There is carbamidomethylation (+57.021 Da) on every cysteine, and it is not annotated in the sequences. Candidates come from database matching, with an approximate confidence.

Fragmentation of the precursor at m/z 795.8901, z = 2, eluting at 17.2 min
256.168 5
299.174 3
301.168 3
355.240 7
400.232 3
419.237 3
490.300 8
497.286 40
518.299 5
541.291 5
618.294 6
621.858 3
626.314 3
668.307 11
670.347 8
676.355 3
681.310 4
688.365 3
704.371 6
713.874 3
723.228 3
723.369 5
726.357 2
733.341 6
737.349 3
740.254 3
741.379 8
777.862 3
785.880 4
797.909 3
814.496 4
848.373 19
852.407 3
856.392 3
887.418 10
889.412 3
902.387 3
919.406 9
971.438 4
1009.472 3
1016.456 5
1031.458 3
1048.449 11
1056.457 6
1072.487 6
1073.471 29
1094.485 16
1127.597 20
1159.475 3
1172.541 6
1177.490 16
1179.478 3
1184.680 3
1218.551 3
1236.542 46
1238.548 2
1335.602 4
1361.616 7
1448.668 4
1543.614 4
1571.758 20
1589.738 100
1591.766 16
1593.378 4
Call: AALVYGQ(+0.98)M(+15.99)NEPPGAR, probability 98%
Error: +9.3 ppm; Measured neutral mass: 1589.766 Da
Assignments:
* 256.168 = b(3)+
* 355.240 = b(4)+
* 400.232 = y(4)+
* 497.286 = y(5)+
* 518.299 = b(5)+
* 668.307 = y(12)++
* 704.371 = b(7)+
* 887.418 = y(8)+
* 1009.472 = y(10)-CH4SO+
* 1016.456 = y(9)+
* 1056.457 = y(10)-NH3+
* 1073.471 = y(10)+
* 1094.485 = b(10)+
* 1172.541 = y(11)-CH4SO+
* 1218.551 = y(11)-H2O+
* 1236.542 = y(11)+
* 1335.602 = y(12)+
* 1448.668 = y(13)+

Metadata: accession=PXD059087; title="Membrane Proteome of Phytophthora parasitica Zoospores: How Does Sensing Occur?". The sample was sourced from Phytophthora nicotianae. Conditions of this sample: material: zoospore flagella membrane fraction; time: zoospore stage; medium: V8 liquid medium, then 2% water agar for 7 days, zoospores released in water; extract: membrane-enriched (Mem-PER), SDS-PAGE gel band in-gel tryptic digest. The peptides result from digestion with trypsin. These spectra were measured on timsTOF Pro.